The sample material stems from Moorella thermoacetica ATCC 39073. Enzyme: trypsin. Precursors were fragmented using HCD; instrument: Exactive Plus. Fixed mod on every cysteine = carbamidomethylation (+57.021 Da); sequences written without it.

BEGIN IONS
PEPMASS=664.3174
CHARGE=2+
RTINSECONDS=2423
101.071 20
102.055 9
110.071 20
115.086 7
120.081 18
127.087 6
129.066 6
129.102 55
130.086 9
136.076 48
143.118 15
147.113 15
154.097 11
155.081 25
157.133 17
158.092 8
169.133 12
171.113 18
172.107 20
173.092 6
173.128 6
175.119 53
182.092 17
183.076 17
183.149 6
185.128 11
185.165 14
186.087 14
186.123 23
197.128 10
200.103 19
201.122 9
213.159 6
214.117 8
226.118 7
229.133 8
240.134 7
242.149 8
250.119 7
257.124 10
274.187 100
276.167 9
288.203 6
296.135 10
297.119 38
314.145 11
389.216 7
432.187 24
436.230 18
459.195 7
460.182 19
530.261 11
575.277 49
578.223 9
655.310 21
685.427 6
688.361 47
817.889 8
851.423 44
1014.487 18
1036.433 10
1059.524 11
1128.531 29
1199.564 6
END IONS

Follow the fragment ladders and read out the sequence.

At charge 2+, a precursor m/z of 664.3174 gives a neutral mass of 1326.620 Da.

y series, read from the C-terminus, beginning at water plus a proton (19.018):
y1 175.119: +156.101 = R
y2 274.187: +99.068 = V
y3 389.216: +115.029 = D
y? 575.277: +186.061 = maybe W, or A + D, or E + G; order not shown
y? 688.361: +113.084 = L/I
y? 851.423: +163.062 = Y
y? 1014.487: +163.064 = Y
y? 1128.531: +114.044 = N
y? 1199.564: +71.033 = A
Step from the final y ion to the whole peptide (MH+): 128.06 = Q

b ladder as read from the N-terminus, with a proton (1.007) as the base:
b2 200.103: +199.096 = maybe A + Q; order not shown
b3 314.145: +114.042 = N

So far the sequence reads QANYYL(186.061 Da)DVR, with masses in place of the unread parts. I and L are not distinguished.

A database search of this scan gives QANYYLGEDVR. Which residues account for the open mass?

GE accounts for the 186.061 gap (calc. 186.064).
Calculated mass 1326.620 Da; observed 1326.620 Da.

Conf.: 0.99
Explained peaks: 101.07 a1, 102.06 imm(E), 136.08 imm(Y), 143.12 LG-CO internal, 158.09 y1-NH3, 171.11 LG internal, 172.11 a2, 175.12 y1, 182.09 b2-H2O, 183.08 b2-NH3, 186.09 AN internal, 200.10 b2, 274.19 y2, 296.14 b3-H2O, 297.12 b3-NH3, 314.15 b3, 389.22 y3, 459.20 b4-H2O, 460.18 b4-NH3, 575.28 y5, 655.31 parent-H2O++, 688.36 y6, 851.42 y7, 1014.49 y8, 1036.43 b9-H2O, 1128.53 y9, 1199.56 y10